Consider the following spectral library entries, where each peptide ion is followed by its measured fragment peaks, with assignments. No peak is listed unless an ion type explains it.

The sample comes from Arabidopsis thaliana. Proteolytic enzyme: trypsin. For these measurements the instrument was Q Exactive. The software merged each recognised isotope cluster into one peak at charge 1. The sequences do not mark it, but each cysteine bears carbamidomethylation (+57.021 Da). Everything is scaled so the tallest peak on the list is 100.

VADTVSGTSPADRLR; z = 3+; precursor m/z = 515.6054
143.12 43 a2
169.10 5 int. PA
171.11 26 b2
173.13 14 int. TV-CO
175.12 56 y1
183.11 4 int. TV-H2O
187.11 4 int. VS
189.09 4 int. TS
201.12 7 int. TV
217.08 8 int. DT
286.14 11 b3
288.20 9 y2
364.22 5 y6²⁺
369.18 7 b4-H2O
407.73 4 y7²⁺
444.30 13 y3
486.77 14 y9²⁺
714.36 5 y14-H2O²⁺
1042.53 4 y10-NH3
1059.55 67 y10
1158.62 29 y11
1259.67 56 y12
1374.70 100 y13
1445.73 51 y14
Probability correct: 99%